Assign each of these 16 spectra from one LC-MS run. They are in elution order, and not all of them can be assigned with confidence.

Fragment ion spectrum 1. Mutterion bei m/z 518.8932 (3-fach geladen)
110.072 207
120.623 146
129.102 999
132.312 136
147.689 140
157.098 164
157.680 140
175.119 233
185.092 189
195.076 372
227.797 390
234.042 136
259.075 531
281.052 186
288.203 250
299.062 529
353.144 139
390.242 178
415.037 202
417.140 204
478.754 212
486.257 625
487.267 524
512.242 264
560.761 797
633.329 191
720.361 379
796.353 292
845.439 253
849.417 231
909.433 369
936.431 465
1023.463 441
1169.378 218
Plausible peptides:
1. EM(ox)ASPSSESNESKR | 99%
Elemental formula: C59H99N19O28S; Calculated monoisotopic mass: 1553.6628 Da; Precursor neutral mass: 1553.658 Da; Residues whose order the peaks leave open: E1-S4, N10-E11, S12-K13
Ions assigned:
mz,ion
175.119,y1
259.075,b2-H2O
390.242,y3
417.140,b4-H2O
512.242,y9^2+
560.761,y10^2+
633.329,y5
720.361,y6
849.417,y7
936.431,y8
1023.463,y9

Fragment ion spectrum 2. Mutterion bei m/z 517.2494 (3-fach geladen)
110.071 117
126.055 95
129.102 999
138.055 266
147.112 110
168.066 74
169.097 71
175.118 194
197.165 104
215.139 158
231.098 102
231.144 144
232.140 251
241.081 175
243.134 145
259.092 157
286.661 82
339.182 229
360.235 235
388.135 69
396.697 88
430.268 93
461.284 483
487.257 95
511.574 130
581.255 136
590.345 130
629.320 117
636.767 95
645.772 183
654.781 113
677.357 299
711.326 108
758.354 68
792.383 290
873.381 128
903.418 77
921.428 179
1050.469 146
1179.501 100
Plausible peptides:
1. KLEEEEDSETKGR | 99%
Elemental formula: C62H104N18O28; Calculated monoisotopic mass: 1548.7267 Da; Precursor neutral mass: 1548.726 Da; Residues whose order the peaks leave open: S8-E9
Ions assigned:
mz,ion
175.118,y1
215.139,internal LE-CO
231.098,internal ET
231.144,y4^2+
232.140,y2
241.081,internal EE-H2O
243.134,internal LE
259.092,internal EE
286.661,y5-H2O^2+
339.182,y6^2+
360.235,y3
388.135,internal EEE
396.697,y7^2+
461.284,y4
511.574,precursor-NH3^3+
581.255,y10-H2O^2+
629.320,b5
645.772,y11-H2O^2+
654.781,y11^2+
677.357,y6
711.326,y12^2+
758.354,b6
792.383,y7
873.381,b7
903.418,y8-H2O
921.428,y8
1050.469,y9
1179.501,y10

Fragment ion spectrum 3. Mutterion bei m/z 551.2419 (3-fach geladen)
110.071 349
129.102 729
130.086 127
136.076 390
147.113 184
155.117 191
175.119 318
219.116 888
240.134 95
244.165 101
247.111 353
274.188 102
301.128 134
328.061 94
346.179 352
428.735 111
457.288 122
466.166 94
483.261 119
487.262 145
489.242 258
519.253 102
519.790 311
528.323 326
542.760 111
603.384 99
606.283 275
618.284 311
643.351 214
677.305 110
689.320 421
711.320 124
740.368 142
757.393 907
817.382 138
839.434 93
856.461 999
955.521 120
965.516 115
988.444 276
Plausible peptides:
1. QLENGGGSSSESQTDR | 60%
Precursor neutral mass: 1650.704 Da
Ions assigned:
mz,ion
175.119,y1
519.253,y4
606.283,y5

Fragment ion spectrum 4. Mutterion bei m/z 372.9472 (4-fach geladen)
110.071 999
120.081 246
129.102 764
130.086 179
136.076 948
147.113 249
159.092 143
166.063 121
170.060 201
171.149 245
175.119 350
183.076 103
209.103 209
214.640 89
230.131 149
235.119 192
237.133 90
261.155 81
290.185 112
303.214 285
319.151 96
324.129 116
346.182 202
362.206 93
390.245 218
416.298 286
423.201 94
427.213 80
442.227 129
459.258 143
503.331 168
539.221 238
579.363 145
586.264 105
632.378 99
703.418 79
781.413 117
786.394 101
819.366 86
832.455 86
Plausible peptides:
1. AQEEAKEAELSRK | 99%
Elemental formula: C61H105N19O24; Calculated monoisotopic mass: 1487.7580 Da; Precursor neutral mass: 1487.760 Da; Residues whose order the peaks leave open: A1-K6
Ions assigned:
mz,ion
129.102,y1-H2O
130.086,y1-NH3
147.113,y1
183.076,b2-NH3
303.214,y2
390.245,y3
503.331,y4
632.378,y5
703.418,y6
832.455,y7

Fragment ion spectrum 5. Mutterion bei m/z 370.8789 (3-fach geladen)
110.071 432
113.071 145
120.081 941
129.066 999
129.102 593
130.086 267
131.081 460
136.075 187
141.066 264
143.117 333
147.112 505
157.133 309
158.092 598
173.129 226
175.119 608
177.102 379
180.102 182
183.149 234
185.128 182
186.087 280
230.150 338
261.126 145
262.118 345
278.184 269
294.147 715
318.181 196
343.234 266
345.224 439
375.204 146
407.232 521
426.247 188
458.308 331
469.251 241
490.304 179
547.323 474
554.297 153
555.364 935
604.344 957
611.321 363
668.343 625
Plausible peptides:
1. SALGITVHQGK | 60%
Precursor neutral mass: 1109.615 Da
Ions assigned:
mz,ion
110.071,imm. H
129.102,y1-H2O
130.086,y1-NH3
131.081,a2
141.066,b2-H2O
147.112,y1
469.251,y4

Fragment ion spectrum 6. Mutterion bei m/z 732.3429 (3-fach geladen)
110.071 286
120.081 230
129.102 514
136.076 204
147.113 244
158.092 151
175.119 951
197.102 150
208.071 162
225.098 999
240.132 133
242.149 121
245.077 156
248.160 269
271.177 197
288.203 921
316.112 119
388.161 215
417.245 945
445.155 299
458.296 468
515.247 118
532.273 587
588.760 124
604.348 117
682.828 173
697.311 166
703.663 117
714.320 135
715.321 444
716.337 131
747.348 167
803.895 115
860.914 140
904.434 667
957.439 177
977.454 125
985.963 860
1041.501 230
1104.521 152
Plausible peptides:
1. SHYSNIEANESEEVRQFR | 90%
Elemental formula: C92H139N29O34; Calculated monoisotopic mass: 2194.0039 Da; Precursor neutral mass: 2194.007 Da; Residues whose order the peaks leave open: S1-H2, A8-F17
Ions assigned:
mz,ion
110.071,imm. H
120.081,imm. F
136.076,imm. Y
158.092,y1-NH3
175.119,y1
197.102,a2
225.098,b2
388.161,b3
682.828,y11^2+
747.348,y12^2+
803.895,y13^2+
860.914,y14^2+
904.434,y15^2+
977.454,y16-NH3^2+
985.963,y16^2+

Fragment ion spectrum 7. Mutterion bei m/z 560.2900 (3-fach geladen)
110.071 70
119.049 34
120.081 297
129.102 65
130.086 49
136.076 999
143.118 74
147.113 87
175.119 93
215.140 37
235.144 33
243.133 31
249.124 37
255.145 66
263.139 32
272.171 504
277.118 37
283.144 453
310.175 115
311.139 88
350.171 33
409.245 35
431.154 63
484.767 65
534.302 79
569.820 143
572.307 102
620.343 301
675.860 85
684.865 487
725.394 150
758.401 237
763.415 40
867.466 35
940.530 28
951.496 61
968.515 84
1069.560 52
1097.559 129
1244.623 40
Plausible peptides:
1. YFETAVSRPGLGEPR | 99%
Elemental formula: C75H115N21O23; Calculated monoisotopic mass: 1677.8475 Da; Precursor neutral mass: 1677.848 Da; Residues whose order the peaks leave open: S7-R8, P9-E13
Ions assigned:
mz,ion
120.081,imm. F
136.076,imm. Y
175.119,y1
249.124,internal FE-CO
255.145,y2-NH3
272.171,y2
277.118,internal FE
283.144,a2
311.139,b2
484.767,y9^2+
534.302,y10^2+
569.820,y11^2+
620.343,y12^2+
675.860,y13-H2O^2+
684.865,y13^2+
725.394,y7
758.401,y14^2+
951.496,y9-NH3

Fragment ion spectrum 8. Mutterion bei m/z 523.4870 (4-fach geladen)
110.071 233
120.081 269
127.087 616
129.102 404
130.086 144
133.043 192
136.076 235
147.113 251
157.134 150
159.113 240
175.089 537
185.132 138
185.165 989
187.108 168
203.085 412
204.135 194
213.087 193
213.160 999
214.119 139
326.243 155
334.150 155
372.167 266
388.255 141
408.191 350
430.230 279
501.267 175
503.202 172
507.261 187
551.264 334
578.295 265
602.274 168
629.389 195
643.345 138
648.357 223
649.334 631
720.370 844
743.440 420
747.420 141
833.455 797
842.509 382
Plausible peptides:
1. AYHMVC(cam)LDPDMEKAPEGK | 90%
Elemental formula: C89H139N23O29S3; Calculated monoisotopic mass: 2089.9271 Da; Precursor neutral mass: 2089.919 Da; Residues whose order the peaks leave open: A1-H3, C6-D8, P9-K13, P15-E16
Ions assigned:
mz,ion
110.071,imm. H
129.102,y1-H2O
130.086,y1-NH3
133.043,imm. C(cam)
136.076,imm. Y
147.113,y1
187.108,y2-NH3
204.135,y2
372.167,b3
430.230,y4
501.267,y5
503.202,b4
551.264,y10^2+
602.274,b5

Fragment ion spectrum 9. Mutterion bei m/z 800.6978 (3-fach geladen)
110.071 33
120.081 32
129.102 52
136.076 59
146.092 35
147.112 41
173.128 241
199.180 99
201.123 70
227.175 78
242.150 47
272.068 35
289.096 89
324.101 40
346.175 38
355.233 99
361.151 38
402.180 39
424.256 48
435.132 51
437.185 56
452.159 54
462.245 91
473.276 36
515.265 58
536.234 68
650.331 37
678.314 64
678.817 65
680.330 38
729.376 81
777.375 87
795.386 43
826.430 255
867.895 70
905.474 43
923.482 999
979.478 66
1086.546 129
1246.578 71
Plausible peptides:
1. SLSSGFSPEEAQQQDEEFEKK | 60%
Precursor neutral mass: 2399.072 Da
Ions assigned:
mz,ion
120.081,imm. F
129.102,y1-H2O
147.112,y1
173.128,a2
201.123,b2
867.895,y14^2+
Probable second peptide in the scan: LLQC(cam)YPPPEDAAVK, charge 2, m/z 800.90; its peaks: b2 227.175, b3 355.233, b4 515.265, y7 729.376, y8 826.430, y9 923.482, y10 1086.546, y11 1246.578

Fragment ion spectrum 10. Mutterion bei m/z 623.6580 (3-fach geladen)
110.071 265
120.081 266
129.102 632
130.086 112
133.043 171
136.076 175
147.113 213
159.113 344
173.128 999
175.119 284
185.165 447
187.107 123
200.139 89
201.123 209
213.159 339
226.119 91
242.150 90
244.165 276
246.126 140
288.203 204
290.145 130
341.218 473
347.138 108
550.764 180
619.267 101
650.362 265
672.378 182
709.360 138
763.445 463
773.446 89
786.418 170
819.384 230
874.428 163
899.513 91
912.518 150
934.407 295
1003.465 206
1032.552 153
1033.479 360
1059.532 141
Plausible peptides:
1. SLGGDEGLDITQDVKPPK | 90%
Elemental formula: C80H133N21O30; Calculated monoisotopic mass: 1867.9527 Da; Precursor neutral mass: 1867.952 Da; Residues whose order the peaks leave open: S1-L2, G3-I10, T11-K15
Ions assigned:
mz,ion
129.102,y1-H2O
130.086,y1-NH3
147.113,y1
173.128,a2
201.123,b2
244.165,y2
341.218,y3
912.518,y8

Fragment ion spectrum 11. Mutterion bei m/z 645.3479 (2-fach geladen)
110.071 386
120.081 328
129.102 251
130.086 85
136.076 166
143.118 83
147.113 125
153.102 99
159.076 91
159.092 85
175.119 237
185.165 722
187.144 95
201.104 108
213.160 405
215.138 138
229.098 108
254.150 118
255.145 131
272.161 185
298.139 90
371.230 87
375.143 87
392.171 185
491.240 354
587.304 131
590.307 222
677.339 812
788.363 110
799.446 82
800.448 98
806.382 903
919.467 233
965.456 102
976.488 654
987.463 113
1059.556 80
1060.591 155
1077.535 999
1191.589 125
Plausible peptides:
1. VLTGLESVVC(cam)GR | 99%
Elemental formula: C54H96N16O18S; Calculated monoisotopic mass: 1288.6809 Da; Precursor neutral mass: 1288.681 Da; Residues whose order the peaks leave open: V1-L2, C10-G11
Ions assigned:
mz,ion
159.076,internal TG
175.119,y1
185.165,a2
187.144,internal LT-CO
213.160,b2
215.138,internal LT
254.150,internal LTG-H2O
272.161,internal LTG
371.230,b4
375.143,y3-NH3
392.171,y3
491.240,y4
587.304,y11-NH3^2+
590.307,y5
677.339,y6
806.382,y7
919.467,y8
976.488,y9
1077.535,y10

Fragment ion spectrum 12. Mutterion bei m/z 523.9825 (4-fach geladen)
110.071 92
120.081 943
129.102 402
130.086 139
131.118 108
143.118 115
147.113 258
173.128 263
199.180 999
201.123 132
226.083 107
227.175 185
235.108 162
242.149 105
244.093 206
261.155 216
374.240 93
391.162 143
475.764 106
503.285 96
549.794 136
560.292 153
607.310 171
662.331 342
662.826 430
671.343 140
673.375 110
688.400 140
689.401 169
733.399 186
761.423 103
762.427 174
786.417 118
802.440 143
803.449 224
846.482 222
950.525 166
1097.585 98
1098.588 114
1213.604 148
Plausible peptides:
1. PSQMEHAMETMM(ox)LTFHR | 25%
2. PSQMEHAMETM(ox)MLTFHR | 20%
3. PSQMEHAM(ox)ETMMLTFHR | 10%
4. PSQM(ox)EHAMETMMLTFHR | 5%
The fragments leave the site open.
Precursor neutral mass: 2091.901 Da
Ions assigned, assuming the first:
mz,ion
110.071,imm. H
120.081,imm. F
391.162,b7^2+
560.292,y4
673.375,y5
Probable second peptide in the scan: LLQDFFNGKELNK, charge 3, m/z 522.61; its peaks: y1 147.113, b2 227.175, y2 261.155, y3 374.240, y4 503.285, y6 688.400, y7 802.440

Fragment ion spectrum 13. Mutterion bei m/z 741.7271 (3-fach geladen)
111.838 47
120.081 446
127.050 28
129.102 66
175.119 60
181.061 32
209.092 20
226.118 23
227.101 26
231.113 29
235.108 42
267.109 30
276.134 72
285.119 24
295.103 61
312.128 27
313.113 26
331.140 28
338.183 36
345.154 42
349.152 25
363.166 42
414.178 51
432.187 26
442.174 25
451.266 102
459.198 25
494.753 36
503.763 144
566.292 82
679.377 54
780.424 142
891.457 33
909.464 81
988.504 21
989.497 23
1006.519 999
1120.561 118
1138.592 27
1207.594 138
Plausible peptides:
1. NKVTTADELLGGLHEQLTQR | 60%
Precursor neutral mass: 2222.159 Da
Ions assigned:
mz,ion
175.119,y1
226.118,b2-NH3
1138.592,y10
Probable second peptide in the scan: GAFSNPETLDLYR, charge 2, m/z 741.86; its peaks: b3 276.134, y2 338.183, b4 363.166, y3 451.266, y4 566.292, y5 679.377, y6 780.424, y7 909.464, y8 1006.519, y9 1120.561, y10 1207.594

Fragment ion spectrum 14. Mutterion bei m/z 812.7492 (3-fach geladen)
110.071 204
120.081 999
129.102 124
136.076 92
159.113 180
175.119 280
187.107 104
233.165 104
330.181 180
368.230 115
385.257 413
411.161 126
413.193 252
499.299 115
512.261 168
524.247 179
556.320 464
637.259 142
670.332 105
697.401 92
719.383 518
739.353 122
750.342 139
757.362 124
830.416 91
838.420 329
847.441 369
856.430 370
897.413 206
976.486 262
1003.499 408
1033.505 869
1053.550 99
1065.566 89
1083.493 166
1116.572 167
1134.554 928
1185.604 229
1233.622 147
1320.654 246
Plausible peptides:
1. FQHVGTSVFLSVTGEQYGNPIR | 99%
Elemental formula: C110H166N30O33; Calculated monoisotopic mass: 2435.2234 Da; Precursor neutral mass: 2435.226 Da; Residues whose order the peaks leave open: F1-H3, G5-T6, P20-I21
Ions assigned:
mz,ion
110.071,imm. H
120.081,imm. F
136.076,imm. Y
159.113,internal SV-CO
175.119,y1
187.107,internal SV
368.230,y3-NH3
385.257,y3
413.193,b3
499.299,y4
512.261,b4
556.320,y5
670.332,b6
719.383,y6
739.353,b7-H2O
757.362,b7
830.416,y7-NH3
838.420,b8-H2O
847.441,y7
856.430,b8
976.486,y8
1003.499,b9
1033.505,y9
1134.554,y10
1185.604,b11-H2O
1233.622,y11
1320.654,y12
Probable second peptide in the scan: QGQNLWFLC(cam)DSQK, charge 2, m/z 812.38; its peaks: y5 637.259, y6 750.342, y7 897.413, y8 1083.493

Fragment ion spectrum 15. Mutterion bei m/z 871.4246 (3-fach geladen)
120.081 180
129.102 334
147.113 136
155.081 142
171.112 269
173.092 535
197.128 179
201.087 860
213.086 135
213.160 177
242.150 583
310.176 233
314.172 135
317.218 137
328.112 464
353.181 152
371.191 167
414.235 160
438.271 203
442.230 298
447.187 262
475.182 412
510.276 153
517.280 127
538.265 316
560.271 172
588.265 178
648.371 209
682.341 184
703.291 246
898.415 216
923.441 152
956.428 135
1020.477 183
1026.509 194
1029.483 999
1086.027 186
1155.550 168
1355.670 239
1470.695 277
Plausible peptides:
1. AELGALPDDFIDSLEKTDEDKYK | 99%
Elemental formula: C115H178N26O43; Calculated monoisotopic mass: 2611.2541 Da; Precursor neutral mass: 2611.252 Da; Residues whose order the peaks leave open: A1-E2, L6-D8, D9-F10, S13-L14, T17-D18, E19-D20
Ions assigned:
mz,ion
120.081,imm. F
129.102,y1-H2O
147.113,y1
171.112,internal LG
173.092,a2
201.087,b2
213.086,internal PD
242.150,internal LGA
310.176,y2
314.172,b3
328.112,internal PDD
353.181,b4-H2O
371.191,b4
414.235,a5
438.271,y3
442.230,b5
475.182,internal PDDF
588.265,internal PDDFI
682.341,y5
703.291,internal PDDFID
898.415,y7
923.441,y15^2+
1020.477,y17-H2O^2+
1026.509,y8
1029.483,b10
1086.027,y18^2+
1155.550,y9
1355.670,y11
1470.695,y12

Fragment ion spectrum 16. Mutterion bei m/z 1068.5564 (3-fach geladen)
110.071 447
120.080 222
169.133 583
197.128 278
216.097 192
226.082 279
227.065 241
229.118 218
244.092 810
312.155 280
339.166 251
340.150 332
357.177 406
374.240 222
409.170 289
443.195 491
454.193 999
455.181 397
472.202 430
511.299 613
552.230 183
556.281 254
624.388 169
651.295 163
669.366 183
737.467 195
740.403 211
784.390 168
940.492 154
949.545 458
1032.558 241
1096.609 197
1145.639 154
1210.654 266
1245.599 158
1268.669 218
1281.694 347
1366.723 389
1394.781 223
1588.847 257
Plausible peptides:
1. QDLDPVMDLLALYQGHLANFPDIIHVQK | 99%
Elemental formula: C146H227N37O42S; Calculated monoisotopic mass: 3202.6485 Da; Precursor neutral mass: 3202.647 Da; Residues whose order the peaks leave open: Q1-D2, P5-V6, M7-D8, A11-L12, Y13-Q14, G15-H16, P21-D22, V26-K28
Ions assigned:
mz,ion
110.071,imm. H
120.080,imm. F
169.133,internal PV-CO
197.128,internal PV
216.097,a2
226.082,b2-H2O
227.065,b2-NH3
229.118,internal DL
244.092,b2
312.155,internal DPV
339.166,b3-H2O
340.150,b3-NH3
357.177,b3
374.240,y3
443.195,internal DPVM
454.193,b4-H2O
455.181,b4-NH3
472.202,b4
511.299,y4
552.230,b5-NH3
556.281,internal PVMDL
624.388,y5
651.295,b6-NH3
669.366,internal PVMDLL
737.467,y6
940.492,y16^2+
949.545,y8
1032.558,y18^2+
1096.609,y9
1145.639,y20^2+
1210.654,y10
1268.669,y22^2+
1281.694,y11
1366.723,y24^2+
1394.781,y12
1588.847,y14

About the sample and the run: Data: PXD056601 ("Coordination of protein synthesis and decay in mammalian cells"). Taxonomy: Mus musculus. FASP digestion (TCEP reduction, iodoacetamide alkylation, trypsin/LysC), C18 StageTip desalting; nanoLC on 50 cm C18 column, 150 min gradient, Orbitrap Exploris 480, data-dependent HCD acquisition, label-free quantification. The peptides come from proteins digested with trypsin. MS/MS on Orbitrap Exploris 480, fragmentation by HCD.